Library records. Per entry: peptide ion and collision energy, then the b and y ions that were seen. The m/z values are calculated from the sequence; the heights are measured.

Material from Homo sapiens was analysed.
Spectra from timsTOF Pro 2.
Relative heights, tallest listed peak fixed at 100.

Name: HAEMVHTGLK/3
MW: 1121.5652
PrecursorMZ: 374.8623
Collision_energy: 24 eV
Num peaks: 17
209.103 33 b2
260.197 16 y2
278.166 47 y5++
317.218 34 y3
338.146 41 b3
353.160 72 b6++
403.684 32 b7++
418.266 62 y4
432.195 56 b8++
469.186 100 b4
488.737 37 b9++
555.325 54 y5
568.255 41 b5
654.393 17 y6
705.314 8 b6
785.434 15 y7
914.476 26 y8

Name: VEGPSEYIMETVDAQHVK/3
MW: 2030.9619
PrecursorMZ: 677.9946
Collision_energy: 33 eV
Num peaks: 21
229.118 86 b2
383.240 25 y3
449.243 53 y8++
511.299 69 y4
579.285 100 y10++
582.336 30 y5
599.267 13 b6
697.363 60 y6
717.358 47 y12++
762.330 94 b7
796.431 30 y7
825.396 52 y14++
873.922 51 y15++
893.901 60 b16++
897.479 64 y8
902.433 52 y16++
943.435 52 b17++
966.954 14 y17++
1026.521 12 y9
1157.562 28 y10
1270.646 37 y11

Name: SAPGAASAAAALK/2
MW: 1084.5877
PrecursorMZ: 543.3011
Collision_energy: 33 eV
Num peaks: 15
256.129 23 b3
260.197 31 y2
313.151 30 b4
331.234 67 y3
384.188 18 b5
402.271 41 y4
455.225 26 b6
473.308 27 y5
542.257 13 b7
544.345 39 y6
631.377 100 y7
702.414 32 y8
773.452 60 y9
830.473 41 y10
927.526 33 y11

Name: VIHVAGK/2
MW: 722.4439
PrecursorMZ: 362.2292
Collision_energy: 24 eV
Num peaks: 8
204.134 18 y2
275.171 25 y3
350.219 52 b3
374.240 53 y4
449.287 25 b4
511.299 100 y5
577.346 26 b6
624.383 32 y6

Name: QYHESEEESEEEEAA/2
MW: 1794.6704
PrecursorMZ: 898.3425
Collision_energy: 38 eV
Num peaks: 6
290.135 100 y3
419.177 39 y4
764.294 46 y7
774.305 41 b6
903.348 46 b7
1119.422 39 b9

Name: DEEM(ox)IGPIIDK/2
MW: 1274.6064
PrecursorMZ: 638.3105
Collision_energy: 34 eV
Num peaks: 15
245.077 25 b2
262.140 43 y2
374.119 66 b3
375.224 34 y3
488.308 16 y4
521.155 64 b4
585.361 55 y5
634.239 13 b5
642.382 100 y6
691.260 32 b6
755.466 55 y7
901.397 20 b8
902.502 21 y8
1014.481 14 b9
1031.544 20 y9